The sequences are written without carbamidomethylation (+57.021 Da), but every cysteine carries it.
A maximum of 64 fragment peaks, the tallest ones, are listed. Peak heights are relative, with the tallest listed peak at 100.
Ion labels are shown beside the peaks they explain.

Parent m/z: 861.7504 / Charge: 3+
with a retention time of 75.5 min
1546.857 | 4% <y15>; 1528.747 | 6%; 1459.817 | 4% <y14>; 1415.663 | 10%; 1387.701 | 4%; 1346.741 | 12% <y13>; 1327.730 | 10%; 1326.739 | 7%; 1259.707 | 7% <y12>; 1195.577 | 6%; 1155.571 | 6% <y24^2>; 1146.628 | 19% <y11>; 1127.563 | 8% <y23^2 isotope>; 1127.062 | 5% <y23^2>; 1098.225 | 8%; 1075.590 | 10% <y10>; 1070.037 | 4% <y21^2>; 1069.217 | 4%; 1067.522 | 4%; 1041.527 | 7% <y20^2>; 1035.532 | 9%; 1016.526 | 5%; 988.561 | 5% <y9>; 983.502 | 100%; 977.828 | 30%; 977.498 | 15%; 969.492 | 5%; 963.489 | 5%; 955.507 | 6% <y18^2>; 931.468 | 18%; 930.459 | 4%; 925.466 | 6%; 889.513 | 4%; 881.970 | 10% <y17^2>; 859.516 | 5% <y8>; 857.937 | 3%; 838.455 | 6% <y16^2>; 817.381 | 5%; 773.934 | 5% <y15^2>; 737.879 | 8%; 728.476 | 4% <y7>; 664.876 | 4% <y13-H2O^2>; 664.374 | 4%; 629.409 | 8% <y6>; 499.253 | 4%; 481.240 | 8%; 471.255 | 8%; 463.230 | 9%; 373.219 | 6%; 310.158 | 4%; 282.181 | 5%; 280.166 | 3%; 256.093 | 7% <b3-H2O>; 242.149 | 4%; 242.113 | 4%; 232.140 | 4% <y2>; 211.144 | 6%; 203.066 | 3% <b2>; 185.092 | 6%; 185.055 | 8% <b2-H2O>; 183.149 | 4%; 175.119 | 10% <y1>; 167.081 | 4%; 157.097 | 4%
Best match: DSAGGGGGDFSESLSIASEMVGKVIGR 99%
Modified residues: none
Elemental formula: C107H175N31O41S
Calculated mass: 2582.2282 Da
Matched intensity: 32%
Cleavages seen: 20 of 26
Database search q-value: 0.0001
Protein: RNA helicase (Dmel\CG7878, Q7K4L8)
Taxon: Drosophila melanogaster
Neutral mass: 2582.229 Da
Residues whose order the peaks leave open: D1-S2, G8-D9, G22-I25

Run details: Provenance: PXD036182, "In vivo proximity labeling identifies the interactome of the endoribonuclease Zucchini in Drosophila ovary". Species: Drosophila melanogaster. TurboID proximity labeling in Drosophila ovaries was used to map the proximal proteome of the piRNA biogenesis endoribonuclease Zucchini (Zuc). Biotinylated peptides from ovaries expressing Zuc-TurboID were compared with a control TurboID construct, here a nuclear export signal (NES) TurboID. The sample: material: ovary; genotype: transgenic Zucchini-TurboID; treatment: bait: Zucchini-TurboID; extract: streptavidin-enriched biotinylated peptides. The sample was digested using trypsin. Spectra were recorded on Orbitrap Eclipse using HCD fragmentation.